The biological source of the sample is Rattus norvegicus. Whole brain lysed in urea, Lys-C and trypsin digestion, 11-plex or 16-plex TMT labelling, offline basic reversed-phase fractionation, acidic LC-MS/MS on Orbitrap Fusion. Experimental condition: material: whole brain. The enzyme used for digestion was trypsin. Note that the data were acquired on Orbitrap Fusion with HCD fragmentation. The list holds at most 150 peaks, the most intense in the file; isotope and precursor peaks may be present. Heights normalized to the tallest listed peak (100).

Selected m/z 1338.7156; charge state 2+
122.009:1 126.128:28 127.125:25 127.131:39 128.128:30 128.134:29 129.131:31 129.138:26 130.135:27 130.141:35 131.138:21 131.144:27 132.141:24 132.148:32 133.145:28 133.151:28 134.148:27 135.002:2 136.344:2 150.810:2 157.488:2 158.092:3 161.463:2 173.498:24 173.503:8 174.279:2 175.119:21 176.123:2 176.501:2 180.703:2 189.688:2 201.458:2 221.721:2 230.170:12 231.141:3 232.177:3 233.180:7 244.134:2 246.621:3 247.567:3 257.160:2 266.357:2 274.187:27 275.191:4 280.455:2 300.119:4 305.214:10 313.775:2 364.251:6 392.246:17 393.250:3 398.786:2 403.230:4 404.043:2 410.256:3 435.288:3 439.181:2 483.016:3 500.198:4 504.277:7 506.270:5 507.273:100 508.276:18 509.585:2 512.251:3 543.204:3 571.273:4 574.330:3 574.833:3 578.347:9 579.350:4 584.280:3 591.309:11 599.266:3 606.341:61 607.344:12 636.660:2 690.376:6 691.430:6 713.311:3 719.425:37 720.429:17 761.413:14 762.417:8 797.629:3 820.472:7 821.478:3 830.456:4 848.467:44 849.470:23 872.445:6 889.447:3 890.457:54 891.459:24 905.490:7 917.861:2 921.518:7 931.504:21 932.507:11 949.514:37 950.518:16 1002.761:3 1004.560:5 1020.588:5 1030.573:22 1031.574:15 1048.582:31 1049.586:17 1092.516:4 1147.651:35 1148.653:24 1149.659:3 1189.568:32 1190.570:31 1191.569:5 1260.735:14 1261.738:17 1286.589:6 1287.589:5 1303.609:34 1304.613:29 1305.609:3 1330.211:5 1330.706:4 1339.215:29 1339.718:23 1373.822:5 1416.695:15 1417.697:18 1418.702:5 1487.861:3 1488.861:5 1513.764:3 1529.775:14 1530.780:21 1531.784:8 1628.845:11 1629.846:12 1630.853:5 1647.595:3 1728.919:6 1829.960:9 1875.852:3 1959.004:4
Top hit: (+304.21)-SDVLETVVLINPSDEAVSTEVR (confidence 99%)
PTMs: a TMTpro tag on the N-terminus; Formula: C109[13C]7H195N27[15N]2O42; Theoretical neutral mass: 2675.4190 Da; Precursor mass error: -0.9 ppm; Matched intensity: 87%; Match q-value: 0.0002; From protein: Microtubule-associated protein 1B (Map1b, P15205); Residues: 104-125; Observed mass: 2675.417 Da; Residues the ladder does not order: S13-D14
Fragment assignments: 507.27 = b2; 606.34 = b3; 890.46 = y8; 848.47 = b5; 127.13 = tag reporter; 719.43 = b4; 949.51 = b6; 1147.65 = b8; 130.14 = tag reporter; 1303.61 = y12; 132.15 = tag reporter; 1189.57 = y11; 1048.58 = b7; 129.13 = tag reporter; 1190.57 = y11 M+1; 128.13 = tag reporter; 128.13 = tag reporter; 1304.61 = y12 M+1; 133.15 = tag reporter; 126.13 = tag reporter; 133.15 = tag reporter; 274.19 = y2; 134.15 = tag reporter; 131.14 = tag reporter; 130.14 = tag reporter; 129.14 = tag reporter; 127.13 = tag reporter; 132.14 = tag reporter; 891.46 = y8 M+1; 1148.65 = b8 M+1; 849.47 = b5 M+1; 1030.57 = b7-H2O; 1530.78 = y14 M+1; 175.12 = y1; 931.50 = b6-H2O; 131.14 = tag reporter; 508.28 = b2 M+1; 1417.70 = y13 M+1; 1049.59 = b7 M+1; 720.43 = b4 M+1; 1261.74 = b9 M+1; 392.25 = b1; 950.52 = b6 M+1; 1031.57 = b7-H2O M+1; 1416.70 = y13; 761.41 = y7; 1529.78 = y14; 1260.74 = b9; 1629.85 = y15 M+1; 607.34 = b3 M+1; 932.51 = b6-H2O M+1; 1628.85 = y15; 591.31 = y5; 305.21 = cleaved tag; 578.35 = a3; 762.42 = y7 M+1; 1531.78 = y14 M+2; 820.47 = a5; 504.28 = y4; 921.52 = a6; 364.25 = a1; 691.43 = a4; 690.38 = y6; 1286.59 = y12-NH3; 872.45 = y8-H2O; 1020.59 = a7; 1630.85 = y15 M+2; 1330.21 = precursor-NH3(2+); 1287.59 = y12-NH3 M+1; 1488.86 = b11 M+1; 1418.70 = y13 M+2; 1191.57 = y11 M+2; 1373.82 = b10; 1330.71 = precursor-NH3(2+) M+1; 1092.52 = y10; 403.23 = y3; 579.35 = a3 M+1; 500.20 = int(PSDEA); 300.12 = int(PSD); 830.46 = b5-H2O; 275.19 = y2 M+1; 1149.66 = b8 M+2; 1305.61 = y12 M+2; 821.48 = a5 M+1; 1487.86 = b11; 599.27 = int(PSDEAV); 393.25 = b1 M+1; 158.09 = y1-NH3; 257.16 = y2-NH3; 176.12 = y1 M+1